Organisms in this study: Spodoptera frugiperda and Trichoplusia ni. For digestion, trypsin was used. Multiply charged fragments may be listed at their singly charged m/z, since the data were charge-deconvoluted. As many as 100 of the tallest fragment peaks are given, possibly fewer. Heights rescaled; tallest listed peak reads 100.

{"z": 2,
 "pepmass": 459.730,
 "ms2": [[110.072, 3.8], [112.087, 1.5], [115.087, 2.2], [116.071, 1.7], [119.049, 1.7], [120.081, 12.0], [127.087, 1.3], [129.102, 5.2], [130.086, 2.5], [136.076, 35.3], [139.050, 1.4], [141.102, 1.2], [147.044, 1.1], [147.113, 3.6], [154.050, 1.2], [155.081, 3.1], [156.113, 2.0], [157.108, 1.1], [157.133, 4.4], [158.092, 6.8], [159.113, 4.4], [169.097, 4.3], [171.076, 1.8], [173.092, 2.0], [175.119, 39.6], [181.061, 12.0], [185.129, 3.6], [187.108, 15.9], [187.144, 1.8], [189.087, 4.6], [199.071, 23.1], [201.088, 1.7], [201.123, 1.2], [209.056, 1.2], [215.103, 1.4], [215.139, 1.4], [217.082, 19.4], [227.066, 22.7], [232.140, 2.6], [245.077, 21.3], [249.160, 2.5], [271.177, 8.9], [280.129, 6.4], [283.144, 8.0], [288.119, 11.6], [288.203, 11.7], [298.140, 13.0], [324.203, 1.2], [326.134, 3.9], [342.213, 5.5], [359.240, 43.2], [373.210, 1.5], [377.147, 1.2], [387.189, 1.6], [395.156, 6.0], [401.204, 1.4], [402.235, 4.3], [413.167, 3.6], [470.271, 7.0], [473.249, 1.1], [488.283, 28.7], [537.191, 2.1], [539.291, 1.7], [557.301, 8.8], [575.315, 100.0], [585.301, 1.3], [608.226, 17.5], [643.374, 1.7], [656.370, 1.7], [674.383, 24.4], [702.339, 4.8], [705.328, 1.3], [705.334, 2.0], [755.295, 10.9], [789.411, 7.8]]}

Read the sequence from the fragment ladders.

With m/z 459.730 and charge 2+, the precursor has a neutral mass of 917.445 Da.

y ladder from the C-terminus, baseline water + proton = 19.018:
y1 175.119: +156.101 = R
y2 288.203: +113.084 = L/I
y3 359.240: +71.037 = A
y4 488.283: +129.043 = E
y5 575.315: +87.032 = S
y6 674.383: +99.068 = V
y7 789.411: +115.028 = D
Intact peptide (MH+) less the final y ion: 129.04 = E

Sequence matched: EDVSEAIR (theoretical mass 917.445 Da). Note that the steps do not separate L from I.

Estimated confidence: confident, 99%
Assignments: 112.087 immonium R-NH3 | 157.108 y1-H2O | 157.133 int. AI-CO | 158.092 y1-NH3 | 159.113 int. VS-CO | 169.097 int. VS-H2O | 173.092 int. EA-CO | 175.119 y1 | 185.129 int. AI | 187.108 int. VS | 201.088 int. EA | 215.103 int. DV | 217.082 a2 | 227.066 b2-H2O | 245.077 b2 | 271.177 y2-NH3 | 288.119 int. SEA | 288.203 y2 | 326.134 b3-H2O | 342.213 y3-NH3 | 359.240 y3 | 387.189 int. VSEA | 401.204 int. SEAI | 413.167 b4-H2O | 470.271 y4-H2O | 488.283 y4 | 557.301 y5-H2O | 575.315 y5 | 656.370 y6-H2O | 674.383 y6 | 789.411 y7